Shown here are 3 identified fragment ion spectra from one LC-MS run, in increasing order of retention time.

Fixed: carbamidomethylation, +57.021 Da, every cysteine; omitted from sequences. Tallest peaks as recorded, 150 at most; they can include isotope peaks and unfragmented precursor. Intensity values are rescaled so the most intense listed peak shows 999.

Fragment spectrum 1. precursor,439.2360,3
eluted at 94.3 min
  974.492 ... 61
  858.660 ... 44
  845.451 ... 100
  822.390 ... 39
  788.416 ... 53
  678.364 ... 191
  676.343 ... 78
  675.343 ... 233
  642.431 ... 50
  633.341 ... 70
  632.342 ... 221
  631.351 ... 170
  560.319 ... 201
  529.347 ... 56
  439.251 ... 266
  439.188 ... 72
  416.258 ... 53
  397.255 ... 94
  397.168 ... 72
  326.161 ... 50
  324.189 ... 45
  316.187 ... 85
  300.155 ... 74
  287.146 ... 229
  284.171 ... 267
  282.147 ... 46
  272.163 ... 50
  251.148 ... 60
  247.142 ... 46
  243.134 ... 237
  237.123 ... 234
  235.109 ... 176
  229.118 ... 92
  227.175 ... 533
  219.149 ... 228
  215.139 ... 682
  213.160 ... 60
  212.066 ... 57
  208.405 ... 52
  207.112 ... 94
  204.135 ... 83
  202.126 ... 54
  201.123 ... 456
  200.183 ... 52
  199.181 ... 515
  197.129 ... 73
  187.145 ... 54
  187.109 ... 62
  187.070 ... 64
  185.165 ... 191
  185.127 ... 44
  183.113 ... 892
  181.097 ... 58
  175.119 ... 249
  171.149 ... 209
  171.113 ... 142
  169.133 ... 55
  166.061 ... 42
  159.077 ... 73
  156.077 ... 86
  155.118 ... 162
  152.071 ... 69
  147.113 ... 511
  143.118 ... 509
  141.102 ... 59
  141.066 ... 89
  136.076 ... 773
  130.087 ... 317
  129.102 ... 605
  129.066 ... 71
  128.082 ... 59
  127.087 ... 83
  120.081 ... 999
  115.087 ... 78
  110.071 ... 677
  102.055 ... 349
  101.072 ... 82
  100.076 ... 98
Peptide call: EVLEGLDYLHK (very high, 99%)
Explained peaks: 102.06 (a1) | 110.07 (H immonium) | 129.10 (y1-H2O) | 130.09 (y1-NH3) | 136.08 (Y immonium) | 147.11 (y1) | 201.12 (a2) | 202.13 (a2 iso1) | 229.12 (b2) | 282.15 (int(LEG-H2O)) | 284.17 (y2) | 300.16 (int(LEG)) | 324.19 (b3-H2O) | 397.26 (y3) | 560.32 (y4) | 675.34 (y5) | 676.34 (y5 iso1) | 845.45 (y7) | 974.49 (y8)

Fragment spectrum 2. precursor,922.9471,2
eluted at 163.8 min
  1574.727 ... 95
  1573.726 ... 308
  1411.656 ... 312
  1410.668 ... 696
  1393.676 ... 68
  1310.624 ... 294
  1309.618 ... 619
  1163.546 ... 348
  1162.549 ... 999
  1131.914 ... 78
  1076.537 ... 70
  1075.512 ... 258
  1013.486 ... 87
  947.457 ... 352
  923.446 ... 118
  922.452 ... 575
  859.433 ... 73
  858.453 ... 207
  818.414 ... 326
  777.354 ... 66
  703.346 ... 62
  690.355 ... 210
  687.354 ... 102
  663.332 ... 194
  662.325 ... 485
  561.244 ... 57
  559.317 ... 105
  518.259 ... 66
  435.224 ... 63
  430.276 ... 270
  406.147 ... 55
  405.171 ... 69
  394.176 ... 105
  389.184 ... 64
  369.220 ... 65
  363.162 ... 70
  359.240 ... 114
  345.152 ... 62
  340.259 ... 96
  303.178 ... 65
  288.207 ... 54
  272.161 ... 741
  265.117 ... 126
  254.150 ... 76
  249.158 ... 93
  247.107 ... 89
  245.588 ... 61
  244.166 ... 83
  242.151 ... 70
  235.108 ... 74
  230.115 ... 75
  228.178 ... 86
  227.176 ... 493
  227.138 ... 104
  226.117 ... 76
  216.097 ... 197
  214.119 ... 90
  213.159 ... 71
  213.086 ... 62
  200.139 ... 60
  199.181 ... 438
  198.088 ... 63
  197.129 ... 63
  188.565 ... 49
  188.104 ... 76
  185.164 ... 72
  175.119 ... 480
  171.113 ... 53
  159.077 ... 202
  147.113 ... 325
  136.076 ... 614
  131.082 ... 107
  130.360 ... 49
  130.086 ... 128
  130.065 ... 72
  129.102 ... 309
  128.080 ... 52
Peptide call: SAIYTFSQEQMEAALR (very high, 99%)
Explained peaks: 131.08 (a2) | 136.08 (Y immonium) | 159.08 (b2) | 175.12 (y1) | 188.10 (int(SQ-CO)) | 198.09 (int(SQ-H2O)) | 216.10 (int(SQ)) | 235.11 (int(FS)) | 244.17 (a3) | 247.11 (int(YT-H2O)) | 254.15 (b3-H2O) | 265.12 (int(YT)) | 272.16 (b3) | 288.21 (y2) | 359.24 (y3) | 430.28 (y4) | 435.22 (b4) | 518.26 (b5-H2O) | 559.32 (y5) | 690.36 (y6) | 818.41 (y7) | 947.46 (y8) | 1075.51 (y9) | 1162.55 (y10) | 1163.55 (y10 iso1) | 1309.62 (y11) | 1310.62 (y11 iso1) | 1410.67 (y12) | 1573.73 (y13) | 1574.73 (y13 iso1)

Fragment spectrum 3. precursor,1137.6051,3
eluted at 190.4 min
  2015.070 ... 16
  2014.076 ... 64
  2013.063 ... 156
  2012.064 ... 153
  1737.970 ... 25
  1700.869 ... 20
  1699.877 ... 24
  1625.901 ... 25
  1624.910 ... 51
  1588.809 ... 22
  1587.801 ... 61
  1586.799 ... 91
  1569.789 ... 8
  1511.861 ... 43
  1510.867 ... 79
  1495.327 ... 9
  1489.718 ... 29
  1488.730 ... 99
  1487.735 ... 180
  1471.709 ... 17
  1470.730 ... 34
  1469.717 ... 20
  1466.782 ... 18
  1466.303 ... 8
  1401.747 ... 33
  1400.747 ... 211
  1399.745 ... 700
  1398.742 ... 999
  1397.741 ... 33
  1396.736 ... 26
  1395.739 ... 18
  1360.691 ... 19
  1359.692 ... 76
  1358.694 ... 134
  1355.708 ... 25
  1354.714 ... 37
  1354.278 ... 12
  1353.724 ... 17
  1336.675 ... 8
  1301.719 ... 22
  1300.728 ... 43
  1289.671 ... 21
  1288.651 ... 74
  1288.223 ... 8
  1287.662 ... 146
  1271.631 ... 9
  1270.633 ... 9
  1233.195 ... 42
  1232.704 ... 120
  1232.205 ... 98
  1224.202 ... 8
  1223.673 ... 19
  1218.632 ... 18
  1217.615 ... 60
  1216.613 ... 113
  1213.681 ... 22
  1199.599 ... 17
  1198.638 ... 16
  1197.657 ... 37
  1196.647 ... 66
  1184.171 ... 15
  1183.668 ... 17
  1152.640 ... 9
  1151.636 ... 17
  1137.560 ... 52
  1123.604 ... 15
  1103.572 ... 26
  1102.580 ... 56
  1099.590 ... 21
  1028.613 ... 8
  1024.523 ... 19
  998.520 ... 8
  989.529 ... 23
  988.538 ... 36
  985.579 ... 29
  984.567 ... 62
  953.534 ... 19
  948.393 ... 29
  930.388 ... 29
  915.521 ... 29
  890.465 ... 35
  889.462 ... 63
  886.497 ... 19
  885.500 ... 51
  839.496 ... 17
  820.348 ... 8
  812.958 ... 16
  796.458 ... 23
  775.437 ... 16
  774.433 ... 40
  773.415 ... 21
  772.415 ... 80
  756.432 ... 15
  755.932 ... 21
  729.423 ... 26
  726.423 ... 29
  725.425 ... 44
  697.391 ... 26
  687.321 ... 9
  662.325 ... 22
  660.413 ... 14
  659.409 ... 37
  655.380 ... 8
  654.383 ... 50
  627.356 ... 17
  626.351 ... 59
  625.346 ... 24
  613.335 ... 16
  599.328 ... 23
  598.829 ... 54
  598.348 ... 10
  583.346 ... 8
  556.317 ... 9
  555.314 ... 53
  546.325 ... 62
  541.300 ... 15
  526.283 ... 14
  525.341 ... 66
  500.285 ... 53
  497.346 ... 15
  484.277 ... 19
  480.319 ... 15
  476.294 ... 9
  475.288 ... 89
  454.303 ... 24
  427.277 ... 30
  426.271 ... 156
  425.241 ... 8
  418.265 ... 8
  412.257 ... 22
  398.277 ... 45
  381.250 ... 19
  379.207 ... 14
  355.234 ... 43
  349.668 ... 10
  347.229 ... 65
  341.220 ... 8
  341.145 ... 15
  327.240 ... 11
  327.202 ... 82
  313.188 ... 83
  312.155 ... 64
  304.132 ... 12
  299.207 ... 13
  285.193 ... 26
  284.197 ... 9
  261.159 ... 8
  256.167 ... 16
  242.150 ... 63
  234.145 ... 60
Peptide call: YSATGPGADQPPTGIFIINPISGQLSVTKPLDR (high, 90%)
Explained peaks: 304.13 (b3-H2O) | 500.29 (y4) | 598.35 (y11-H2O(2+)) | 598.83 (y11-NH3(2+)) | 599.33 (y11-NH3(2+) iso1) | 687.32 (b8-H2O) | 729.42 (y6) | 755.93 (y14(2+)) | 756.43 (y14(2+) iso1) | 812.96 (y15(2+)) | 820.35 (b9) | 915.52 (y8) | 930.39 (b10-H2O) | 948.39 (b10) | 1028.61 (y9) | 1183.67 (y22(2+)) | 1184.17 (y22(2+) iso1) | 1196.65 (y11-NH3) | 1197.66 (y11-NH3 iso1) | 1213.68 (y11) | 1223.67 (y23-NH3(2+)) | 1232.21 (y23(2+)) | 1232.70 (y23(2+) iso1) | 1233.20 (y23(2+) iso2) | 1300.73 (y12) | 1353.72 (y25(2+)) | 1466.30 (y28(2+)) | 1510.87 (y14) | 1511.86 (y14 iso1) | 1624.91 (y15) | 1625.90 (y15 iso1) | 1737.97 (y16)

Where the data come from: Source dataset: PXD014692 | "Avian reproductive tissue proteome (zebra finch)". Organism(s): Taeniopygia guttata. The study characterises the germline-restricted chromosome (GRC) of the zebra finch and tests whether GRC-linked gene paralogs are translated. Testes from seven males and ovaries from two females were analysed by gel-fractionated shotgun proteomics, searching for peptides specific to GRC-linked versus autosomal paralogs. Gonads dounced in RIPA buffer, 150 µg protein run on NuPAGE gel, 4 molecular-weight fractions per sample, in-gel trypsin digestion, StageTip desalting; EASY-nLC 1200 C18 215-min gradient, Q Exactive HF Top20 DDA, MaxQuant LFQ. Sample details: run type: fraction series; extract: RIPA buffer protein extract, SDS-PAGE in-gel tryptic digest. Proteins were subjected to digestion with trypsin. Acquired with HCD fragmentation.